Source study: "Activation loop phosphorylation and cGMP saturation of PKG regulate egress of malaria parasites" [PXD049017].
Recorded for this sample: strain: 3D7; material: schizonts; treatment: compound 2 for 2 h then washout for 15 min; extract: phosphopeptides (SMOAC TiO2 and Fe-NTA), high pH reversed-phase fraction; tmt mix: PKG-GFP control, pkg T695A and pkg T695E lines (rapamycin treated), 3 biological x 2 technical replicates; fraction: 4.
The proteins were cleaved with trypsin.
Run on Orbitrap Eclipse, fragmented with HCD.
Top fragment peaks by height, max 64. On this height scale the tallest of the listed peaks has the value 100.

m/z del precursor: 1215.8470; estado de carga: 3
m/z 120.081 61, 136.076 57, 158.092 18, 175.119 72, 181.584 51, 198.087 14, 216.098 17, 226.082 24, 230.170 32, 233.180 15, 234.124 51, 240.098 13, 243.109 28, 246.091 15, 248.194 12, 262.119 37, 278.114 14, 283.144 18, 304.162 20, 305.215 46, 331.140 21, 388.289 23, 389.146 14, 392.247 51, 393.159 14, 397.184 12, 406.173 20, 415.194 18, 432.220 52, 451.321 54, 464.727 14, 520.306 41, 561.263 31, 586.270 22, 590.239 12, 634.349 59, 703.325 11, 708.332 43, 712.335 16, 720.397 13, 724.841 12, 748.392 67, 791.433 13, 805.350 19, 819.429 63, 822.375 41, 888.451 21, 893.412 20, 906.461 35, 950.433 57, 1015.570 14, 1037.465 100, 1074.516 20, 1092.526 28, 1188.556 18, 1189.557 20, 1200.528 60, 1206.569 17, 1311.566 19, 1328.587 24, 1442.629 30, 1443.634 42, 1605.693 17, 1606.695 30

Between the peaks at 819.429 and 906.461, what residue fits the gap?
Subtraction gives 87.032, which matches the residue mass of serine (S) (87.032).

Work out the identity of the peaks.
imm F at 120.081; imm Y at 136.076; y1-NH3 at 158.092; y1 at 175.119; ASG-H2O internal at 198.087; ASG internal at 216.098; NF-CO internal at 234.124; QN internal at 243.109; MN internal at 246.091; NF internal at 262.119; YN internal at 278.114; y2 at 304.162; whole tag at 305.215; b1 at 392.247; MNF internal at 393.159; YNQ internal at 406.173; y3-NH3 at 415.194; y3 at 432.220; b2 at 520.306; y4 at 561.263; b3 at 634.349; y5 at 708.332; a4 at 720.397; b4 at 748.392; a5 at 791.433; y6-NH3 at 805.350; b5 at 819.429; y6 at 822.375; b6-H2O at 888.451; y7 at 893.412; b6 at 906.461; y8 at 950.433; y9 at 1037.465; b8-H2O at 1074.516; b8 at 1092.526; b9-H2O at 1188.556; b9-H2O iso1 at 1189.557; y10 at 1200.528; b9 at 1206.569; y11-NH3 at 1311.566; y11 at 1328.587; y12 at 1442.629; y12 iso1 at 1443.634; y13 at 1605.693; y13 iso1 at 1606.695

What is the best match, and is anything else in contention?
(tmtpro)-SQNNASGENFS(ph)QMNFYNQYSGANFEQER (high, 98%)